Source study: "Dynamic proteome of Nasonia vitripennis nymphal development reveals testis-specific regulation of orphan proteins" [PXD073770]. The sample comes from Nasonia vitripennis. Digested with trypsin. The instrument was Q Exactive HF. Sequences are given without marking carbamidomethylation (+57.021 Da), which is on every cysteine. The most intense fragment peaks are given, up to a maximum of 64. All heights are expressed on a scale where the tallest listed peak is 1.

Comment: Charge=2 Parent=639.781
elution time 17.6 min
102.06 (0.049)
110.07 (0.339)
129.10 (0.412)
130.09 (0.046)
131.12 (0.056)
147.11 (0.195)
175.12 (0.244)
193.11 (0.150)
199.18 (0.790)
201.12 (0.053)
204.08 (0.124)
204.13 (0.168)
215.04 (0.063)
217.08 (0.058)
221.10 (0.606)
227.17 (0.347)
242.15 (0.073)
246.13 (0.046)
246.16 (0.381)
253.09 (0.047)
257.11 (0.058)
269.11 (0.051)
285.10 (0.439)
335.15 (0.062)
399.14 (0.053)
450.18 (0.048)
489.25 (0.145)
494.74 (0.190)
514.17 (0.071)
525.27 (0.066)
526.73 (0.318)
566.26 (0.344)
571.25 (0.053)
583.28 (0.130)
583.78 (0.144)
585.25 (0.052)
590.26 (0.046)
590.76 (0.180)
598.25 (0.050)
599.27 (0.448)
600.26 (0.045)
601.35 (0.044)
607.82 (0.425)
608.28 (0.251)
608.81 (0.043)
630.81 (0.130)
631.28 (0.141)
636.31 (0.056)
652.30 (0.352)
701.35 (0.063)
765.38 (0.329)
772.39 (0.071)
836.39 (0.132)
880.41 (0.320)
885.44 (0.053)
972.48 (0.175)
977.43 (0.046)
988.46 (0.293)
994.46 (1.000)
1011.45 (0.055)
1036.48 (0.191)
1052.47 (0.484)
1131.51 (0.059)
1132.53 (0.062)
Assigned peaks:
y1	175.12
y2	246.16
y4	489.25
y5	652.30
y6	765.38
y7	880.41
y8	994.46
y9	1131.51
y9(2+)	566.26
b2	285.10
b3	399.14
b4	514.17
y8-NH3	977.43
b2-CH4SO	221.10
b3-CH4SO	335.15
b4-CH4SO	450.18
a2	257.11
imm. E	102.06
imm. H	110.07
Best match: M[Oxidation]HNDIYNEAR
Chance of being right: 99%
Other possibilities: nothing close
PTMs: oxidation on M1
Theoretical neutral mass: 1277.5459 Da
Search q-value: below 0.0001
Taxon: Nasonia vitripennis
Precursor neutral mass: 1277.547 Da
Stretches of unproven order: N7-E8